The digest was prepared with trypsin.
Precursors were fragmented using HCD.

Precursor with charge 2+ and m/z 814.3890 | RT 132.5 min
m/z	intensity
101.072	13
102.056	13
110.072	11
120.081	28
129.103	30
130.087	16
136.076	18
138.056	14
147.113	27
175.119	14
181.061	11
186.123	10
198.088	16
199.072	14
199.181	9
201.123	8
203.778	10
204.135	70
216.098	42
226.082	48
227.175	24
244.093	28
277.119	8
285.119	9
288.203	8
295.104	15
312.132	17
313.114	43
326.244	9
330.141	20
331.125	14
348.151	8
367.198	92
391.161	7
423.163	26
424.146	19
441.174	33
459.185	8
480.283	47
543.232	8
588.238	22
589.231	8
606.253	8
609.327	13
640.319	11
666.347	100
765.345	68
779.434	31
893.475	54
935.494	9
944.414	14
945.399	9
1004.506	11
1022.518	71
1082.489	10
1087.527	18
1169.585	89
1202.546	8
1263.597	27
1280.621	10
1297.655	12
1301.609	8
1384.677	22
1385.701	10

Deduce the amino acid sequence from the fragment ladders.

Precursor neutral mass is 1626.763 Da (m/z 814.3890, charge state 2+).

The y ions, taken from the C-terminus, build up from water plus a proton (19.018):
y1 147.113: +128.095 = K
y2 204.135: +57.022 = G
y3 367.198: +163.063 = Y
y4 480.283: +113.085 = L/I
y5 609.327: +129.044 = E
y6 666.347: +57.020 = G
y7 779.434: +113.087 = L/I
y8 893.475: +114.041 = N
y9 1022.518: +129.043 = E
y10 1169.585: +147.067 = F
y11 1297.655: +128.070 = Q
y12 1384.677: +87.022 = S
Last y ion to whole peptide (MH+): 243.09 = maybe D + Q, or E + N, or G + W; order not shown

b series | from N-terminus | start H+ (1.007):
b2 244.093: +243.086 = maybe D + Q, or E + N, or G + W; order not shown
b3 331.125: +87.032 = S
b4 459.185: +128.060 = Q
b5 606.253: +147.068 = F

These singly charged ions give only part of the sequence: <gap 243.086>SQFENLGELYGK. L = Leu or Ile.

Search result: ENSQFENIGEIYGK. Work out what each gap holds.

243.086: EN, 243.086 by calculation
Peptide mass: 1626.753 Da (calculated).

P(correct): 90%
Annotation:
- Imm-Q, 101.072
- a1, 102.056
- Imm-F, 120.081
- y1-H2O, 129.103
- y1-NH3, 130.087
- Imm-Y, 136.076
- y1, 147.113
- y2-H2O, 186.123
- y2, 204.135
- a2, 216.098
- b2-H2O, 226.082
- b2, 244.093
- int. FE, 277.119
- int. NSQ-H2O, 312.132
- b3-H2O, 313.114
- int. NSQ, 330.141
- b3, 331.125
- y3, 367.198
- int. FEN, 391.161
- b4-H2O, 441.174
- b4, 459.185
- y4, 480.283
- b5-H2O, 588.238
- b5-NH3, 589.231
- b5, 606.253
- y5, 609.327
- y11-H2O++, 640.319
- y6, 666.347
- y7, 779.434
- y8, 893.475
- b8-H2O, 944.414
- b8-NH3, 945.399
- y9-H2O, 1004.506
- y9, 1022.518
- y10, 1169.585
- y11-NH3, 1280.621
- y11, 1297.655
- y12, 1384.677